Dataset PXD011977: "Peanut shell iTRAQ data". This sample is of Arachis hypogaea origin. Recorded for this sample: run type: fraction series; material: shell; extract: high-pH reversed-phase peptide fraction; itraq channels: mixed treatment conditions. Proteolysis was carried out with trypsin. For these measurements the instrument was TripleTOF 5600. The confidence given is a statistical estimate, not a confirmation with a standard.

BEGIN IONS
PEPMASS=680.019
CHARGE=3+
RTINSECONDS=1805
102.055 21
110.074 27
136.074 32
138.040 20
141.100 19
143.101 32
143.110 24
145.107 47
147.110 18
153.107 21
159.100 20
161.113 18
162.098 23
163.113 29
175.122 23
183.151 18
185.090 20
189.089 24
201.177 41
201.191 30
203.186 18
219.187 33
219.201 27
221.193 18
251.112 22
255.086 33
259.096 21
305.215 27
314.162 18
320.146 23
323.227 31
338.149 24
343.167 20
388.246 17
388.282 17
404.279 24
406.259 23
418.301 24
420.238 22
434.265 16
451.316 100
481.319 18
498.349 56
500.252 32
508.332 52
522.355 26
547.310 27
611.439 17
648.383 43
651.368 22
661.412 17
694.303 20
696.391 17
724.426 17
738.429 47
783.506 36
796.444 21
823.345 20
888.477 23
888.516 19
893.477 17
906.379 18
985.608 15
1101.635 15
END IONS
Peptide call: [Acetyl]-AHSINEETETTTAIPLLR (good)
Modified residues: acetylation on the N-terminus; Molecular formula: C87H144N24O32; Bond coverage: 8 of 17; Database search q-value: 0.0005; Protein match: Molybdate transporter (Ahy_A09g046618, A0A445BQB1); Position in protein: 2-19; Protein's organism: Arachis hypogaea
Fragment annotation:
175.122  y1
498.349  y4
783.506  y7
985.608  y9
251.112  b2
338.149  b3
694.303  b6
823.345  b7
481.319  y4-NH3
434.265  y8-NH3²⁺
906.379  b8-H2O
102.055  immonium E
110.074  immonium H